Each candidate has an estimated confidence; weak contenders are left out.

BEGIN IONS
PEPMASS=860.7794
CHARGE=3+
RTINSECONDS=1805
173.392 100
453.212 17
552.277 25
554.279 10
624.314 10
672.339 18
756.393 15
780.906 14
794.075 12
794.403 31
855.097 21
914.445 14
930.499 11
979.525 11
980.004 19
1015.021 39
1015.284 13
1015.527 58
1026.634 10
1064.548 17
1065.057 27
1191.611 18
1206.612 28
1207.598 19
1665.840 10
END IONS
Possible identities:
1. TVDHVAIQPYLHGQINAVQAYDK, high, 90%
Mods: none | Formula: C116H178N32O35 | Precursor error: +1.2 ppm | Precursor neutral mass: 2579.316 Da | Order not shown by the fragments: T1-V2, D3-H4, I7-L11, G13-N16, A17-K23
Peaks accounted for: 453.212: b4, 552.277: b5, 554.279: b10-NH3^2+, 672.339: y12^2+, 794.075: y21^3+, 794.403: y7, 855.097: p-NH3^3+, 914.445: y16-NH3^2+, 979.525: y17^2+, 1015.021: y18^2+, 1015.527: y18^2+ isotope, 1064.548: y19^2+, 1065.057: y19^2+ isotope, 1206.612: y11

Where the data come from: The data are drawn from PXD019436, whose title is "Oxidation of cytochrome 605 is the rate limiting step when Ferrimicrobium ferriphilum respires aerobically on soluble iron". Organism of origin: Ferrimicrobium acidiphilum DSM 19497. Experimental condition: run type: fraction series; strain: DSM 19497; material: cells; fraction: basic reverse phase fraction 11. The proteins underwent trypsin digestion. Spectra were acquired by HCD fragmentation; the instrument was Orbitrap Fusion.